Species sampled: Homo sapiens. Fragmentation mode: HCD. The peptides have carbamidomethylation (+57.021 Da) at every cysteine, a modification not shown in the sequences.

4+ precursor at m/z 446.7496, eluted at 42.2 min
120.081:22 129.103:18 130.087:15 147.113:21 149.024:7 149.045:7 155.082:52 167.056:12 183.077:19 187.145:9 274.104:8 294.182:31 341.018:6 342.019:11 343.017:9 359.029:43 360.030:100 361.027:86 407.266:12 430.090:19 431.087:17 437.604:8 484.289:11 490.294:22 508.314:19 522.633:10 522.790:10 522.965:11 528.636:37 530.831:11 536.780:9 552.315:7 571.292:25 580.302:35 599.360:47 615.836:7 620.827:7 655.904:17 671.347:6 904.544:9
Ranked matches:
  EADGTIHRPISVTLFK, secure
Modified residues: none | Formula: C80H130N22O24 | Calculated monoisotopic mass: 1782.9628 Da | Precursor error: +3.6 ppm | Explained intensity: 44% | Backbone bonds with an ion: 11 of 15 | Species: Homo sapiens | Measured neutral mass: 1782.969 Da | Residues whose order the peaks leave open: G4-T5, P9-V12
Peak labels: 120.08 [imm. F], 129.10 [y1-H2O], 130.09 [y1-NH3], 147.11 [y1], 183.08 [b2-H2O], 274.10 [internal DGT], 294.18 [y2], 407.27 [y3], 437.60 [y11 3+], 490.29 [y13 3+], 508.31 [y4], 528.64 [y14 3+], 530.83 [y9 2+], 536.78 [b10-H2O 2+], 552.32 [y15 3+], 580.30 [b11-H2O 2+], 599.36 [y10 2+], 655.90 [y11 2+], 904.54 [y8]